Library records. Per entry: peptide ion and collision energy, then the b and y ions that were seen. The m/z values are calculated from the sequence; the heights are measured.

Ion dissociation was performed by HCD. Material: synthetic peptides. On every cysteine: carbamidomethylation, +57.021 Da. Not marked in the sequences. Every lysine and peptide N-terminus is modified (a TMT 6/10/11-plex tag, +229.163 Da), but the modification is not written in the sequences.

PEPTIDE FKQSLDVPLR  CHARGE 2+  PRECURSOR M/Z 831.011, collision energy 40
484.324=100 <y4>
589.353=53 <b6(2+)>
1177.698=47 <b6>
175.119=38 <y1>
385.256=22 <y3>
734.497=8 <b2>
862.555=7 <b3>
949.587=6 <b4>
638.887=5 <b7(2+)>
799.467=5 <y7>
1276.767=5 <b7>
1486.903=5 <b9>
1062.671=4 <b5>
599.351=3 <y5>
927.526=3 <y8>
288.203=2 <y2>
531.839=2 <b5(2+)>
687.413=2 <b8(2+)>
712.435=2 <y6>
1284.784=2 <y9>
642.896=1 <y9(2+)>
743.955=1 <b9(2+)>

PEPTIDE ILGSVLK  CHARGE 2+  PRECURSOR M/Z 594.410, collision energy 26
845.566=100 <y6>
343.254=87 <b1>
732.482=69 <y5>
456.338=57 <b2>
376.276=33 <y1>
489.360=32 <y2>
699.460=23 <b5>
812.544=23 <b6>
675.460=18 <y4>
600.392=15 <b4>
513.360=12 <b3>
588.428=10 <y3>

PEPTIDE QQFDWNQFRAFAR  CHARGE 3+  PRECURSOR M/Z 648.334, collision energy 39
748.383=100 <b4>
175.119=85 <y1>
598.310=60 <y9(2+)>
120.081=51 <imm F>
486.287=43 <b2>
358.229=41 <b1>
464.262=31 <y4>
633.356=15 <b3>
246.156=11 <y2>
393.224=11 <y3>
934.462=11 <b5>
1048.505=11 <b6>
793.387=10 <y12(2+)>
740.370=8 <b9(2+)>
849.423=8 <b11(2+)>
895.490=7 <y7>
729.357=5 <y11(2+)>
505.270=4 <y8(2+)>
655.823=4 <y10(2+)>
775.889=4 <b10(2+)>
384.219=3 <y6(2+)>
620.363=3 <y5>

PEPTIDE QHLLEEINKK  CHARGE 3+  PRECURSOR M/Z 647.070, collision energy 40
376.276=100 <y1>
358.229=53 <b1>
495.288=43 <b2>
608.372=25 <b3>
791.490=21 <y9(2+)>
847.577=17 <y3>
979.541=17 <b6>
666.419=15 <y7(2+)>
424.292=14 <y3(2+)>
850.498=14 <b5>
721.456=13 <b4>
1331.830=12 <y7>
782.467=11 <b9(2+)>
722.961=10 <y8(2+)>
1092.625=10 <b7>
545.355=9 <y5(2+)>
1218.746=9 <y6>
480.834=8 <y4(2+)>
1089.703=7 <y5>
367.270=6 <y2(2+)>
733.534=6 <y2>
304.690=5 <b3(2+)>
425.753=4 <b5(2+)>

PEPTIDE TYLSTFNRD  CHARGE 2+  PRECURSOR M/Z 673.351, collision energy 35
607.365=100 <b3>
331.218=81 <b1>
795.445=81 <b5>
606.832=77 <b8(2+)>
1015.484=72 <y8>
494.281=71 <b2>
694.397=64 <b4>
739.337=51 <y6>
852.421=39 <y7>
942.513=23 <b6>
1056.556=23 <b7>
652.305=20 <y5>
290.146=12 <y2>

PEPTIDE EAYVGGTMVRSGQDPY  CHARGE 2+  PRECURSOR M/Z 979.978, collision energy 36
840.914=100 <b14(2+)>
359.213=32 <b1>
593.313=30 <b3>
430.250=28 <b2>
279.134=21 <y2>
692.382=13 <b4>
907.472=7 <b7>
749.403=6 <b5>
647.345=5 <b10(2+)>
1038.513=5 <b8>
1267.574=5 <y12>
806.425=4 <b6>
783.401=3 <b13(2+)>
1137.581=3 <b9>
1366.642=3 <y13>
394.161=2 <y3>
1529.705=2 <y14>

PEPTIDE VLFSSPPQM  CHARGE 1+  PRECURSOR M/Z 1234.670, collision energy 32
472.222=100 <y4>
763.455=73 <b5>
676.423=57 <b4>
589.391=42 <b3>
442.323=38 <b2>
329.239=29 <b1>
375.170=18 <y3>
1085.619=8 <b8>
559.254=4 <y5>
278.117=2 <y2>
860.508=2 <b6>